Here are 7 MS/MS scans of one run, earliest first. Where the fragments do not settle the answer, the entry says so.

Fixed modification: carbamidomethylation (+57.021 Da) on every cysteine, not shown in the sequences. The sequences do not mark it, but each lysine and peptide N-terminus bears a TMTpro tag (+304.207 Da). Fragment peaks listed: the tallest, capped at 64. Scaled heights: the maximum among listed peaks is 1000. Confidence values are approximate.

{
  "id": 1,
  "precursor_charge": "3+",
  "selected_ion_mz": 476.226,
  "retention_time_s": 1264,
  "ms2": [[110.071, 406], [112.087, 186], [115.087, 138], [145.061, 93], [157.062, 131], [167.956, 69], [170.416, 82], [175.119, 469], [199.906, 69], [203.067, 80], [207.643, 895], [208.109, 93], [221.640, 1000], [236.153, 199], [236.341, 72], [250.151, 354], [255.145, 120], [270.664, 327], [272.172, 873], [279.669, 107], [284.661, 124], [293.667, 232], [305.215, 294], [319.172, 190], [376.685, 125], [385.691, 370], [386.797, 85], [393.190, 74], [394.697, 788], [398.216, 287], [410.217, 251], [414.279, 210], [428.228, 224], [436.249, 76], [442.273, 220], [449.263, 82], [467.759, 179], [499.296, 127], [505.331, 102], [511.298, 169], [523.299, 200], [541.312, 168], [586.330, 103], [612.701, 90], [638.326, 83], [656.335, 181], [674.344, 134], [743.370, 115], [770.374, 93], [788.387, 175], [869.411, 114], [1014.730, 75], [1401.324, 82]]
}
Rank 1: HGSSDISS[+79.9663]PR [90%]; else HGSSDIS[+79.9663]SPR [5%]
Same sequence; the site is what is uncertain.
Modified residues: phosphorylation on S8 | Molecular formula: C49[13C]7H93N16[15N]2O23P | Protein match: BUD13 homolog (BUD13, Q9BRD0)
Identified fragments for the leading candidate:
221.640	b1++
272.172	y2
394.697	b5++
175.119	y1
110.071	H immonium
385.691	b5-H2O++
250.151	b2++
305.215	intact tag
293.667	b3++
428.228	y4-H3PO4
442.273	b1
414.279	a1
112.087	R-NH3 immonium
656.335	y6-H3PO4
788.387	b5
541.312	y5-H3PO4
499.296	b2
284.661	b3-H2O++
255.145	y2-NH3
743.370	y7-H3PO4
586.330	b3
145.061	internal-GS
770.374	b5-H2O
203.067	internal-SD

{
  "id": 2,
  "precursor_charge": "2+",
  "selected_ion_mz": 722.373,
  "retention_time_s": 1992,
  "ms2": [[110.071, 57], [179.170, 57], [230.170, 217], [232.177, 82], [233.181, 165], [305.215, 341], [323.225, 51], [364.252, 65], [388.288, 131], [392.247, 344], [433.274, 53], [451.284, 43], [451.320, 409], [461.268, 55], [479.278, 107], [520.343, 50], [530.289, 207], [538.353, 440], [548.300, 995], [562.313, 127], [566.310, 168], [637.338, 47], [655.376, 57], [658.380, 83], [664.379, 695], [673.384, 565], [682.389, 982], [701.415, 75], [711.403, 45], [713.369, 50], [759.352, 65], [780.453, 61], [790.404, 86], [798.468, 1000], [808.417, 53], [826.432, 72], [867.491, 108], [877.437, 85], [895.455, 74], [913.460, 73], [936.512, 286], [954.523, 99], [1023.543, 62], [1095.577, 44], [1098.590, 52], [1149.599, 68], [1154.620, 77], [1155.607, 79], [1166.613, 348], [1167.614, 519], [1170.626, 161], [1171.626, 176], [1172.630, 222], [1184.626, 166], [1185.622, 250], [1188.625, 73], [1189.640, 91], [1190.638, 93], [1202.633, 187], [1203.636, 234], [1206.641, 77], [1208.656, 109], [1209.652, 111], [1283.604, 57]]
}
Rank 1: SSS[+79.9663]PYSK [98%]
Modified residues: phosphorylation on S3 | Molecular formula: C48[13C]14H101N10[15N]4O22P | Protein match: Bcl-2-associated transcription factor 1 (BCLAF1, Q9NYF8)
Identified fragments:
798.468	y4
548.300	b3-H3PO4
673.384	p-H3PO4++
538.353	y2
451.320	y1
392.247	b1
305.215	intact tag
867.491	y5-H3PO4
479.278	b2
954.523	y6-H3PO4
701.415	y3
895.455	b6-H3PO4
364.252	a1
780.453	y4-H2O
461.268	b2-H2O
808.417	b5-H3PO4
713.369	p-H2O++
520.343	y2-H2O
451.284	a2

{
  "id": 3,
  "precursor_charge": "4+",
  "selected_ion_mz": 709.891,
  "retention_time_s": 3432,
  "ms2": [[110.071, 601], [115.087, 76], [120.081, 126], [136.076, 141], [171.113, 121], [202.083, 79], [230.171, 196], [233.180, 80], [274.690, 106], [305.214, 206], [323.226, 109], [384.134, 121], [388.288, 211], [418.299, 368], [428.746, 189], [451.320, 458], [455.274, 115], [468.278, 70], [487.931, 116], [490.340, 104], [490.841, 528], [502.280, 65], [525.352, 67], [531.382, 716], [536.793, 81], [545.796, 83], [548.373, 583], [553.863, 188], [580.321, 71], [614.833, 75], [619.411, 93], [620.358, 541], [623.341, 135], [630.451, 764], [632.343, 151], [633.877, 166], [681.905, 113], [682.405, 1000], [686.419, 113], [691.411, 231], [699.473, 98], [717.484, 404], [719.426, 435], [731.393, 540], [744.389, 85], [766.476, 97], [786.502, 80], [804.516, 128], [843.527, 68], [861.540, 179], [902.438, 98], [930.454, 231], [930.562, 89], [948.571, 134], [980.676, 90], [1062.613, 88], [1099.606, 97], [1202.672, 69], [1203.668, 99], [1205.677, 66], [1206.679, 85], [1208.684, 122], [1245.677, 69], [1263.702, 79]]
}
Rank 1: ISDVHFSVKPSASASS[+79.9663]PK [55%]; else ISDVHFSVKPSASAS[+79.9663]SPK [10%]; else ISDVHFSVKPS[+79.9663]ASASSPK [10%]; else ISDVHFS[+79.9663]VKPSASASSPK [10%]
Same sequence; the site is what is uncertain.
Protein match: Chromobox protein homolog 6 (CBX6, O95503)
Identified fragments for the leading candidate:
110.071	H immonium
548.373	y2
620.358	b3
451.320	y1
719.426	b4
418.299	b1
305.214	intact tag
428.746	b5++
120.081	F immonium
274.690	y2++
766.476	internal-FSVK
619.411	internal-SVK
545.796	b7++
536.793	b7-H2O++
502.280	b6++

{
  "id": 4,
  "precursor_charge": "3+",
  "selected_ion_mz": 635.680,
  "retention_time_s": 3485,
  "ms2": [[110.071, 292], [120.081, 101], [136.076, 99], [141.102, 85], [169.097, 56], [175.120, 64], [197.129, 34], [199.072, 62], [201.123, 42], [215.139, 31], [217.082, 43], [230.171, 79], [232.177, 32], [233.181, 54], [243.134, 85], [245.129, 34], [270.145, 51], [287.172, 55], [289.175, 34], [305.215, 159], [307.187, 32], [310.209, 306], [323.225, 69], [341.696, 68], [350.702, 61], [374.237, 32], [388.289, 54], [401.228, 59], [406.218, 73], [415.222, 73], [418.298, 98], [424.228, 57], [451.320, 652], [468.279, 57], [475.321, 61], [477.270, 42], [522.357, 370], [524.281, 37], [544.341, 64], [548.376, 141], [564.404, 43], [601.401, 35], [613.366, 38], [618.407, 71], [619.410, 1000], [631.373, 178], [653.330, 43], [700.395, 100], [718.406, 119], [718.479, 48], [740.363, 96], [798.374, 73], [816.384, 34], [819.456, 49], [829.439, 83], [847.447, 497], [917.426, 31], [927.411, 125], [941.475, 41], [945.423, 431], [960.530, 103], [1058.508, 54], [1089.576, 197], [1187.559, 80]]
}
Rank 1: LGS[+79.9663]SSEIEVPAK [85%]; else LGSS[+79.9663]SEIEVPAK [10%]
Same sequence; the site is what is uncertain.
Modified residues: phosphorylation on S3 | Molecular formula: C68[13C]14H140N15[15N]4O29P | Protein match: MICOS complex subunit MIC27 (APOOL, Q6UXV4)
Identified fragments for the leading candidate:
619.410	y3
451.320	y1
847.447	b6-H3PO4
945.423	b6
522.357	y2
310.209	y3++
1089.576	b8-H3PO4
631.373	b4-H3PO4
305.215	intact tag
927.411	b6-H2O
718.406	b5-H3PO4
960.530	b7-H3PO4
418.298	b1
141.102	internal-PA-CO
243.134	internal-EI
1187.559	b8
798.374	b5-H2O
544.341	b3-H3PO4
199.072	internal-SE-H2O
475.321	b2
169.097	internal-PA
1058.508	b7
718.479	y4
217.082	internal-SE
601.401	y3-H2O
197.129	internal-VP
816.384	b5
215.139	internal-EI-CO
917.426	a6

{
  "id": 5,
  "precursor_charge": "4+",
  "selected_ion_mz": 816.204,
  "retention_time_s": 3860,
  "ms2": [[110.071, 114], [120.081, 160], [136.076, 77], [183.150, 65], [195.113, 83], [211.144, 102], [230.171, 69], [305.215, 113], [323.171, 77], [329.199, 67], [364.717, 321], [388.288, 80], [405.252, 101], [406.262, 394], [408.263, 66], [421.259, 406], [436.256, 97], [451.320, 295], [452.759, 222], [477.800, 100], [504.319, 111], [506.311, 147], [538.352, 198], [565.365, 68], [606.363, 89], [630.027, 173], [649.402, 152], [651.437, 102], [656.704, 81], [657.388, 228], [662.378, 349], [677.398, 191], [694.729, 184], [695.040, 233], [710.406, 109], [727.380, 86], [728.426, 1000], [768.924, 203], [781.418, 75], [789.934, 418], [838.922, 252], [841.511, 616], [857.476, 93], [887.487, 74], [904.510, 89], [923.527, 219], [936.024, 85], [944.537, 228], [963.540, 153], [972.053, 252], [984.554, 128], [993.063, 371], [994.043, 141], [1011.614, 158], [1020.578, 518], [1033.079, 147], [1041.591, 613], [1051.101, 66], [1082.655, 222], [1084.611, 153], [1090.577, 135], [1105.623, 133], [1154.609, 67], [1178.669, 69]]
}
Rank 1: TPPGALLGAPPPLVPAPRPSS[+79.9663]PPRGPGPAR [75%]; else TPPGALLGAPPPLVPAPRPS[+79.9663]SPPRGPGPAR [15%]
Same sequence; the site is what is uncertain.
Protein match: Probable fibrosin-1 (FBRS, Q9HAH7)
Identified fragments for the leading candidate:
728.426	b5
841.511	b6
1041.591	y21-H3PO4++
789.934	y16-H3PO4++
406.262	b1
993.063	y20-H3PO4++
838.922	y16++
695.040	y20+++
657.388	b4
944.537	y19-H3PO4++
452.759	y9++
1082.655	b9
1011.614	b8
1090.577	y21++
1105.623	y23-H3PO4++
305.215	intact tag
504.319	internal-PPPLV
710.406	y7
211.144	internal-PL
405.252	internal-PPPL
436.256	internal-PPGAL
904.510	y9
727.380	y21+++
195.113	internal-PP
323.171	internal-PPGA
887.487	y9-NH3
1154.609	y23++
183.150	internal-PL-CO

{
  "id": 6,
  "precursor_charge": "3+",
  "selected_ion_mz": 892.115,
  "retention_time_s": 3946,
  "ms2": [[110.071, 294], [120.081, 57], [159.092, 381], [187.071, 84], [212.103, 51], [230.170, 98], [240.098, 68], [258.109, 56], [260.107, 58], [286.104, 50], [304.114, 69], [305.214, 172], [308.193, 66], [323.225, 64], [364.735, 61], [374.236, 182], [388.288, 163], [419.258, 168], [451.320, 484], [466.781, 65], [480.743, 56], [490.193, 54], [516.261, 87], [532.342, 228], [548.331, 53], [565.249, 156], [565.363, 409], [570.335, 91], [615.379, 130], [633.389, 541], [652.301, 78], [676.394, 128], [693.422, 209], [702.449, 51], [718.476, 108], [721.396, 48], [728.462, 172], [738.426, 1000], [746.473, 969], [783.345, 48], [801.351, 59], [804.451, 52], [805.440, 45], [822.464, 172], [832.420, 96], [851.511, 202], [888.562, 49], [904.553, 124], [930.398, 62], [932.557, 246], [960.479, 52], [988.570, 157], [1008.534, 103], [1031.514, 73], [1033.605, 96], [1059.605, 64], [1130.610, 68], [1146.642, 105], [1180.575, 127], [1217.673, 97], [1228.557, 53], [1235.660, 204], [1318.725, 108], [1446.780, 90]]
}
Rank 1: S[+79.9663]PTMEQAVQTASAHLPAPAAVGR [99%]
Modified residues: phosphorylation on S1 | Molecular formula: C105[13C]7H186N31[15N]2O38PS | Protein match: Protein LSM14 homolog A (LSM14A, Q8ND56)
Identified fragments:
738.426	y8
110.071	H immonium
851.511	y9
305.214	intact tag
988.570	y10
1318.725	y14
1146.642	y12
1217.673	y13
832.420	b5-H3PO4
570.335	y6
1446.780	y15
652.301	b3-H2O
1031.514	b7-H3PO4
1059.605	y11
930.398	b5
801.351	b4
490.193	internal-TMEQ
1228.557	b8
960.479	b6-H3PO4
721.396	y8-NH3
783.345	b4-H2O

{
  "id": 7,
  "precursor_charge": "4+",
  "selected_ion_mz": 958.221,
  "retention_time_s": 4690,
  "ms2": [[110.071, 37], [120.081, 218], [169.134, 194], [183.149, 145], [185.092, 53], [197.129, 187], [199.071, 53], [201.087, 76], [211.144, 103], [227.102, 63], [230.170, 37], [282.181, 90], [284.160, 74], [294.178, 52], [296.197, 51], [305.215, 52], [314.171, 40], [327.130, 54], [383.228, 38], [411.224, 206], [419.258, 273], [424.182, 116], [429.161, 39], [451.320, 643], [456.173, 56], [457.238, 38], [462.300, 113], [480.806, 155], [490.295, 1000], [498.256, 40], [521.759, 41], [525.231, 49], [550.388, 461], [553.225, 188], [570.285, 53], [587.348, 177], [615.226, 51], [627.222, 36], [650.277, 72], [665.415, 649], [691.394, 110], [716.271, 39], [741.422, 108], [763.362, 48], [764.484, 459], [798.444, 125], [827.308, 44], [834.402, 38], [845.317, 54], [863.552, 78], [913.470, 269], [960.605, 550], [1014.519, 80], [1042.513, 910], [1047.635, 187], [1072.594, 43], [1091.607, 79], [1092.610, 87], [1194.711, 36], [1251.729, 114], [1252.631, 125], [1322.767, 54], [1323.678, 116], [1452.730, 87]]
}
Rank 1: NAPPGGDEPLAETESES[+79.9663]EAELAGFSPVVDVK [40%]; else NAPPGGDEPLAETES[+79.9663]ESEAELAGFSPVVDVK [40%]; else NAPPGGDEPLAET[+79.9663]ESESEAELAGFSPVVDVK [20%]
Same sequence; the site is what is uncertain.
Protein match: Reticulophagy regulator 2 (RETREG2, Q8NC44)
Identified fragments for the leading candidate:
490.295	b2
1042.513	b8
665.415	y3
451.320	y1
960.605	y6
550.388	y2
764.484	y4
419.258	b1
913.470	b7
120.081	F immonium
411.224	internal-EPLA
169.134	internal-PV-CO
553.225	internal-PPGGDE
197.129	internal-PV
1047.635	y7
587.348	b3
480.806	y6++
183.149	internal-PL-CO
798.444	b6
1323.678	b11
424.182	internal-PPGGD
1251.729	y9
462.300	a2
741.422	b5
211.144	internal-PL
282.181	internal-PLA
1452.730	b12
1014.519	a8
863.552	y5
201.087	internal-AE
284.160	internal-SPV
227.102	internal-EP
456.173	internal-PGGDE
327.130	internal-PGGD
1322.767	y10
185.092	internal-SP
305.215	intact tag
296.197	internal-PVV
314.171	internal-LAE
383.228	internal-SPVV
1194.711	y8

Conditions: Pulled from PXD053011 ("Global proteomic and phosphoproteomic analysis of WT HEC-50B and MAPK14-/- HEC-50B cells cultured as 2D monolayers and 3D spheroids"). The sample derives from Homo sapiens. The study asks how 3D spheroid culture, which mimics malignant peritoneal effusion, changes the proteome and phosphoproteome of high grade endometrial carcinoma cells, and whether the kinase MAPK14 (p38a) is needed for these changes. Wild type and MAPK14 knockout HEC-50B cells were grown as 2D monolayers or 3D spheroids for 12 days in biological triplicate, then TMTpro 16plex labelled and pooled. These runs are the phosphopeptide-enriched fractions of the pooled plex. Sample conditions: strain: HEC-50B; material: cells; time: 12 days culture; extract: phosphopeptides (Fe-NTA enrichment); mixed conditions: wild type and MAPK14 knockout, 2D monolayer and 3D spheroid; fraction: 2. The peptides result from digestion with trypsin. Note that the data were acquired on Orbitrap Exploris 480 with HCD fragmentation.